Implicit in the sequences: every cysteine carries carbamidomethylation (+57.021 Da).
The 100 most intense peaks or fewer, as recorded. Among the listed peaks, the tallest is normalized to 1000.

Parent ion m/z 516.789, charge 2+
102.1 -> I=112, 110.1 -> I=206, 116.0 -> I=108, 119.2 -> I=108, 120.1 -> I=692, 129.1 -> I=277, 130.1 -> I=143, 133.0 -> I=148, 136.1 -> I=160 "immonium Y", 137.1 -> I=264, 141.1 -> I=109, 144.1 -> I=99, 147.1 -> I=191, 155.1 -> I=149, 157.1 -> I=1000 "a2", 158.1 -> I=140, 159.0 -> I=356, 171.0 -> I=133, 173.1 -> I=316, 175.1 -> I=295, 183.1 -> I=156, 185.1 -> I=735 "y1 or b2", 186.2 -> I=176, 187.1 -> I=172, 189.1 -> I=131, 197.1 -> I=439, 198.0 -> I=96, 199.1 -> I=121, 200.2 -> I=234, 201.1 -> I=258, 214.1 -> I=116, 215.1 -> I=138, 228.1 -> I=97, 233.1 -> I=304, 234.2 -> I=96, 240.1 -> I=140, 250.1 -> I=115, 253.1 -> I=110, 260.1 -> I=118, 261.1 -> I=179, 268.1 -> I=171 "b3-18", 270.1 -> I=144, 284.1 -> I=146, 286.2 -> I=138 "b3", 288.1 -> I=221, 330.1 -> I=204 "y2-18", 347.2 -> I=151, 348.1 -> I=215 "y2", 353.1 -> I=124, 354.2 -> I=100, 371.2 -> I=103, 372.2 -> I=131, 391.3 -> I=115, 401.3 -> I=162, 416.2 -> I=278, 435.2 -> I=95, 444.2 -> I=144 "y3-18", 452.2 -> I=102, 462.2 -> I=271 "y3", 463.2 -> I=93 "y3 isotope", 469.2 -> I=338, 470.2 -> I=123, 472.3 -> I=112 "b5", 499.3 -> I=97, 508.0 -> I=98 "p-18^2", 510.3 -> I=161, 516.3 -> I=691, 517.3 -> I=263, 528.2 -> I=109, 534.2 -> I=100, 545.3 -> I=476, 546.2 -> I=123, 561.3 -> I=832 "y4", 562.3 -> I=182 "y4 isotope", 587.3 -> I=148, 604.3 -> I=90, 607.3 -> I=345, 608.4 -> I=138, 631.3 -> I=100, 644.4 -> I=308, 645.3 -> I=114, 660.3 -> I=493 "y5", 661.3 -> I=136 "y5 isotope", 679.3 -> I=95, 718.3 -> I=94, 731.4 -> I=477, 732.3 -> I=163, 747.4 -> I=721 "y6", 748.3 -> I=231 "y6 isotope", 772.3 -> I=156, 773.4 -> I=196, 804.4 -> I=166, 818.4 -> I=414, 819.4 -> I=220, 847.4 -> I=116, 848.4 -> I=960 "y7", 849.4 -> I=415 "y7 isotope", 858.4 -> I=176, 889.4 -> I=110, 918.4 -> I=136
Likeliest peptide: ALTSVVNYR(+10)
Match probability: 99%
Alternatives: nothing close
Chemical formula: C39[13C]6H75N9[15N]4O14
Matched intensity: 33%
Bond coverage: 6 of 8
Protein: Cullin-2 (CUL2, Q13617)
Protein's organism: Homo sapiens
Measured neutral mass: 1031.563 Da
Residues the ladder does not order: A1-L2, Y8-R9

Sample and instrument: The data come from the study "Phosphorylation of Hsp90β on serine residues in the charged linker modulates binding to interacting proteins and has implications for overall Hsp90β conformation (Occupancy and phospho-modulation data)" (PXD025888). Sample from Homo sapiens. Data were collected on Orbitrap Fusion. MS2 resolution: low (0.5 m/z tolerance).